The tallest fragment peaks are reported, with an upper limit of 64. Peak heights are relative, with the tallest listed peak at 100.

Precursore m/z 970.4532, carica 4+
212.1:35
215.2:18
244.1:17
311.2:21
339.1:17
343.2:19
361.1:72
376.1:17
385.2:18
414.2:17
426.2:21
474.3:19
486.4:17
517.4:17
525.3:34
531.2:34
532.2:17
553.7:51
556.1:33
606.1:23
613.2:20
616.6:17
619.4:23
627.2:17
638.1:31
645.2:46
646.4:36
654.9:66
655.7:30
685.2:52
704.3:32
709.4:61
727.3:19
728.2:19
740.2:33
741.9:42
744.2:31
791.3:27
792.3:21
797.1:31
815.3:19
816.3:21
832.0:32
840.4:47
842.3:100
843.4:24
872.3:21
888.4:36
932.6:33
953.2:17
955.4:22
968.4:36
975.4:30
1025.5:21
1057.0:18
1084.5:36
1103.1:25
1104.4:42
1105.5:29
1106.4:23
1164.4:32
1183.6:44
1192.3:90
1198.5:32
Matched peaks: 361.1 is y3+ +GER, 474.3 is y4+ +I, 531.2 is y5+ +G, 645.2 is y6+ +N, 744.2 is y7+ +V, 815.3 is y8+ +A, 975.4 is y9+ +C(cam), 1104.4 is y10+ +E, 525.3 is b9++, 553.7 is b10++ +G, 619.4 is b11++ +M, 654.9 is b12++ +A, 704.3 is b13++ +V, 840.4 is b16++ +ANS, 932.6 is b18++ +LA, 968.4 is b19++ +A, 343.2 is y3-H2O+, 627.2 is y6-H2O+, 727.3 is y7-NH3+, 244.1 is a3+, 1105.5 is y10+ iso1
Candidate: LSAHC(cam)HDDLGMAVANSLAAIENGADQIEC(cam)AVNGIGER (0.99)
Monoisotopic mass: 3877.7782 Da | Mass error: +1.4 ppm | Explained intensity: 36% | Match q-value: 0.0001 | Taxon: Bacillus subtilis | Order not shown by the fragments: L1-L9, A14-S16, L17-A18, I20-I27, G35-R37

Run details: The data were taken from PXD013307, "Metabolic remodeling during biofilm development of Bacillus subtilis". The sample comes from Bacillus subtilis subsp. subtilis NCIB 3610 = ATCC 6051 = DSM 10. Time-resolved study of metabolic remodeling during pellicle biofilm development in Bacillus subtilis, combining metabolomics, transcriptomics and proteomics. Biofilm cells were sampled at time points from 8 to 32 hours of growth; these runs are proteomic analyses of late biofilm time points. Experimental condition: strain: NCIB 3610; material: pellicle biofilm cells; time: 28 h. Digestion was done with trypsin. The data were collected using HCD fragmentation. Expect fragment mass errors of up to 0.5 m/z.